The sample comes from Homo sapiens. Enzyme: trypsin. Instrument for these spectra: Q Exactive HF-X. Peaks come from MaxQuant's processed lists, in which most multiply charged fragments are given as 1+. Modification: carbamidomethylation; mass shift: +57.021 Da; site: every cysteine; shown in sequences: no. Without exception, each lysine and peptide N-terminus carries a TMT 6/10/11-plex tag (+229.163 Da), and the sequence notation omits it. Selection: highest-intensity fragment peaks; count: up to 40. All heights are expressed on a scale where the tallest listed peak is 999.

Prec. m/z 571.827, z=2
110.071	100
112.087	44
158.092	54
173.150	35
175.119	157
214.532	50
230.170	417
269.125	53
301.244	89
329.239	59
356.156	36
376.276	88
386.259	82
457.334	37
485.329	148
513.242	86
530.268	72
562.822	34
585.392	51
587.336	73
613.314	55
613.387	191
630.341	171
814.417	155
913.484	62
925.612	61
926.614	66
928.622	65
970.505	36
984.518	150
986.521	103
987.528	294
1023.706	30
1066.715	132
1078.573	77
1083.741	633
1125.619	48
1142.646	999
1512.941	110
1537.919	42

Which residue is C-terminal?
The residue is arginine (R).

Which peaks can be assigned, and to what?
  175.119 y1 +R
  530.268 y5
  814.417 y8 +GVQ
  329.239 b1 +V
  386.259 b2 +G
  485.329 b3 +V
  613.387 b4 +Q
  158.092 y1-NH3
  513.242 y5-NH3
  301.244 a1
  457.334 a3
  585.392 a4
  562.822 precursor-H2O++
  1142.646 precursor
  269.125 int. PGN
  356.156 int. PGNS
  112.087 imm R-NH3
  230.170 tag ion

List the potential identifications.
* VGVQPGNSR (99%)